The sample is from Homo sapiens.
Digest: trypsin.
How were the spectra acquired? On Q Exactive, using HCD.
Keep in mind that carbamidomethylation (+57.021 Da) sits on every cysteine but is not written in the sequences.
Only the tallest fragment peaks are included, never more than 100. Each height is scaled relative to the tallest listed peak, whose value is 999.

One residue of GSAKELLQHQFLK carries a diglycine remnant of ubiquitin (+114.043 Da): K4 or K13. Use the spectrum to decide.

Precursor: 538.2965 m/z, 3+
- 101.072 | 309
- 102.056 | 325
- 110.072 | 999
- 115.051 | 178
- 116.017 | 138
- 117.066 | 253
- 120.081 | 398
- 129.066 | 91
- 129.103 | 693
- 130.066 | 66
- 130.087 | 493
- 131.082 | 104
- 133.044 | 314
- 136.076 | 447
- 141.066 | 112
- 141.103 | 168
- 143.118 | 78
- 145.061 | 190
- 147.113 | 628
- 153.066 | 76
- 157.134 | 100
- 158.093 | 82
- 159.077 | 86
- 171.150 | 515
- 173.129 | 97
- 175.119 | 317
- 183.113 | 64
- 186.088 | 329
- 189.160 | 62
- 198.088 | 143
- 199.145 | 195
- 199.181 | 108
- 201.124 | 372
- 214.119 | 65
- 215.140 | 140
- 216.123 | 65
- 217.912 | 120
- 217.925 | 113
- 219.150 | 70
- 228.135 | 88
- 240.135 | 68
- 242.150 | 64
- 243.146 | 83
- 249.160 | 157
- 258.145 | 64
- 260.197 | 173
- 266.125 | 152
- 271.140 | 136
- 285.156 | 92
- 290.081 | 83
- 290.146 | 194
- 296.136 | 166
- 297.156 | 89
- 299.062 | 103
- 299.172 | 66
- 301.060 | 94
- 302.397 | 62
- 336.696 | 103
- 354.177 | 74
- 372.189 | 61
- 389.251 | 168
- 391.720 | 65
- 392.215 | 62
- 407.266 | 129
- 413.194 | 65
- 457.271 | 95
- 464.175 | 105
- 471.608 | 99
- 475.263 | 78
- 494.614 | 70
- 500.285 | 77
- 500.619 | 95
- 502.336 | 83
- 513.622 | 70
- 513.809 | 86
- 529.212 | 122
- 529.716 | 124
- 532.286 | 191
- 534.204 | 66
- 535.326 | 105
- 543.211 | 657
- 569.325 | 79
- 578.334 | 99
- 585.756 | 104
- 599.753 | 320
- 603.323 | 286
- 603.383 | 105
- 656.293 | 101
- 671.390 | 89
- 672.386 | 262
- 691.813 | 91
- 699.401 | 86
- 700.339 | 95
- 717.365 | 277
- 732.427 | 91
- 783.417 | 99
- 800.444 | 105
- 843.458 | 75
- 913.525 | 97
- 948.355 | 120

So it is K4: GSAK(gg)ELLQHQFLK. It is K4, and not K13, that fits y1 at 147.113, y2 at 260.197 and y5 at 672.386.

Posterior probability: 0.90
Peaks accounted for:
101.072,imm Q
102.056,imm E
110.072,imm H
117.066,a2
120.081,imm F
129.103,y1-H2O
130.087,y1-NH3
145.061,b2
147.113,y1
198.088,b3-H2O
260.197,y2
336.696,y5^2
392.215,y6-NH3^2
407.266,y3
413.194,internal HQF
457.271,y7^2
513.809,y8^2
535.326,y4
569.325,y9-H2O^2
578.334,y9^2
672.386,y5
699.401,y10^2
783.417,y6-NH3
800.444,y6
913.525,y7